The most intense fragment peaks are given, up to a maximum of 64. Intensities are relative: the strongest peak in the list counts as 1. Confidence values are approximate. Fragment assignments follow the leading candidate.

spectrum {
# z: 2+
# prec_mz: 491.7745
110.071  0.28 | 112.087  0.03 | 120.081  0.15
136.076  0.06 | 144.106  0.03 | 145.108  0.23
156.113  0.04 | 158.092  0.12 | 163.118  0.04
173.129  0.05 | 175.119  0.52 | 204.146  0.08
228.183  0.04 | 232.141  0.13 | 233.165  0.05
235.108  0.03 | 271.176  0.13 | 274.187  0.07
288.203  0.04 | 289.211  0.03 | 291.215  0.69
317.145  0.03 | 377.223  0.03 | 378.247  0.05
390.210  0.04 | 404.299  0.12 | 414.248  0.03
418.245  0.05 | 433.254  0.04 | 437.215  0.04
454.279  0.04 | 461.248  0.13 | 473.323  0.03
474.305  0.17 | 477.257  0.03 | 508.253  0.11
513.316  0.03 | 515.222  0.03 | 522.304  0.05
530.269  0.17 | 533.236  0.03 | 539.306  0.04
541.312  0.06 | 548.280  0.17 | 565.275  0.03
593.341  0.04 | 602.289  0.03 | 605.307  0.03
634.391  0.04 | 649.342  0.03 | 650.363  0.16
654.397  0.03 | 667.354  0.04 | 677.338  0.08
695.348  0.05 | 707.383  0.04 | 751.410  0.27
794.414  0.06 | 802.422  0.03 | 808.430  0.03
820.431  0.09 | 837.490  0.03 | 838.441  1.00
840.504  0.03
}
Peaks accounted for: 112.087: Imm-R-NH3, 120.081: Imm-F, 145.108: cleaved tag, 158.092: y1-NH3, 175.119: y1, 204.146: a1, 232.141: b1, 271.176: y2-NH3, 288.203: y2, 317.145: int(TGAS), 390.210: b3, 418.245: y3-NH3, 433.254: a4, 461.248: b4, 522.304: y4, 530.269: b5-H2O, 548.280: b5, 593.341: y5, 650.363: y6, 667.354: a6, 677.338: b6-H2O, 695.348: b6, 751.410: y7, 808.430: b7
Shortlist: {"[iTRAQ4plex]-STGASFIR": "confident"}
Modifications: an iTRAQ 4-plex tag on the N-terminus
Calculated mass: 981.5365 Da
Precursor error: -2.1 ppm
Backbone bonds with an ion: 7 of 7
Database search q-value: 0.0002
Protein match: Unconventional myosin-VI (Myo6, Q64331)
Species: Mus musculus
Neutral mass: 981.534 Da
Order not shown by the fragments: none

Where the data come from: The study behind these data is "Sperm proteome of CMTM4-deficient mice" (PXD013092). The sample was prepared from Mus musculus. Proteins were proteolysed with trypsin. Data acquired on Q Exactive.